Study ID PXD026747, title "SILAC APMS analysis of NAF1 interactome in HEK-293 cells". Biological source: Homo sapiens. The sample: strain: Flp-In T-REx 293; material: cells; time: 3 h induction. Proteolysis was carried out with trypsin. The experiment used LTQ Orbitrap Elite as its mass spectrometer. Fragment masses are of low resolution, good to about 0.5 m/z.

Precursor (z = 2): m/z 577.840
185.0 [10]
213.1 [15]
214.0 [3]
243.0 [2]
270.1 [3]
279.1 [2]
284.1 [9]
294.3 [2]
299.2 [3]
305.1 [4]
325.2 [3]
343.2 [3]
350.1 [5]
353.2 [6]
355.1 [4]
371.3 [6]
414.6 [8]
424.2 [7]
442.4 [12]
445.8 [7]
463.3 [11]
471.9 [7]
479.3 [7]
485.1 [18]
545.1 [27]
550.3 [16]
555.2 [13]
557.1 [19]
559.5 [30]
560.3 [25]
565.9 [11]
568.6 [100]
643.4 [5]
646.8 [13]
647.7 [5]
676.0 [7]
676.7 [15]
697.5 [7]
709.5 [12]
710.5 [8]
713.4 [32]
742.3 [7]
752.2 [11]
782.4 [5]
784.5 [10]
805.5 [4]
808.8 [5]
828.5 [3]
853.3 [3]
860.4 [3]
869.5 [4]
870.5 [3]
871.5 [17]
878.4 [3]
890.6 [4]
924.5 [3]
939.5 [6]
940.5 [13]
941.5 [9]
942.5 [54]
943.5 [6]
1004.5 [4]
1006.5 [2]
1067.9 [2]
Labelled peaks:
ion	m/z
y2+ +QK(+4)	279.1
y3+ +A	350.1
y4+ +I	463.3
y5+ +S	550.3
y6+ +Y	713.4
y7+ +A	784.5
y8+ +S	871.5
y9+ +A	942.5
y9++	471.9
b2+ +LV	213.1
b3+ +A	284.1
b4+ +S	371.3
b8+	805.5
b10+ +AQ	1004.5
y9-H2O+	924.5
b4-H2O+	353.2
b5-H2O+	424.2
a2+	185.0
a4+	343.2
parent-H2O++	568.6
y9+ isotope	943.5
Top hit: LVASAYSIAQK(+4), high, 99%
Chemical formula: C52H83[2H]4N13O16; Monoisotopic mass: 1153.6645 Da; Backbone bonds with an ion: 9 of 10; Protein's organism: Homo sapiens; Observed mass: 1153.665 Da; Order not shown by the fragments: L1-V2